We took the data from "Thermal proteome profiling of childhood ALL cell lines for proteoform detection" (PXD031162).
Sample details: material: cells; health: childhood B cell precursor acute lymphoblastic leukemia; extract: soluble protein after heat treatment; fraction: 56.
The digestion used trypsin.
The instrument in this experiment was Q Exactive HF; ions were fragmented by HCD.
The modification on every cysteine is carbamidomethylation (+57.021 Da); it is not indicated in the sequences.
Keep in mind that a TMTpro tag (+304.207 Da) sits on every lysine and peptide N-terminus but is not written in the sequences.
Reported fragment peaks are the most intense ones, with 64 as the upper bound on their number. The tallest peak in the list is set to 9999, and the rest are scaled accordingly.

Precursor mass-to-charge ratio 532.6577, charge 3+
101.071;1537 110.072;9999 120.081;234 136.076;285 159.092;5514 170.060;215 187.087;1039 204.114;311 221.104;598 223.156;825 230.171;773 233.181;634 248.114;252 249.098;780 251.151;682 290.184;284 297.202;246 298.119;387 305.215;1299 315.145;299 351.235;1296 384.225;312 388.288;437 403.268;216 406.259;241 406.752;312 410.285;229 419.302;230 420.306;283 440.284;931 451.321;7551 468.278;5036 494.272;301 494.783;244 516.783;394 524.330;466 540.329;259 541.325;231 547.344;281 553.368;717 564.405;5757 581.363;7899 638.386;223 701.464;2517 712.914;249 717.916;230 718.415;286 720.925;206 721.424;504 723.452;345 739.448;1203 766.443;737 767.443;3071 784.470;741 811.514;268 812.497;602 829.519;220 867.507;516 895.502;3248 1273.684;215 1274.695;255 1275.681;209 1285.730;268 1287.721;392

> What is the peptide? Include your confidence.
YLWQHLK (99%)

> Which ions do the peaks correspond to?
101.071 Imm-Q
110.072 Imm-H
136.076 Imm-Y
159.092 Imm-W
223.156 int. HL-28
251.151 int. HL
305.215 whole tag
315.145 int. WQ
351.235 y3^2
406.752 y4-17^2
440.284 a1
451.321 y1
468.278 b1
516.783 b5^2
553.368 a2
564.405 y2
581.363 b2
701.464 y3
739.448 a3
767.443 b3
811.514 y4-18
812.497 y4-17
829.519 y4
867.507 a4
895.502 b4

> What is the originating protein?
E3 ubiquitin-protein ligase RNF213 (RNF213, Q63HN8), residues 589 to 595.

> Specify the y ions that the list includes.
y1, y2, y3 and y4.

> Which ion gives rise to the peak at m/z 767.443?
At m/z 767.443 the ion is b3, which denotes the first 3 residues (YLW), charge 1+.

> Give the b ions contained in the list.
b1, b2, b3, b4 and b5.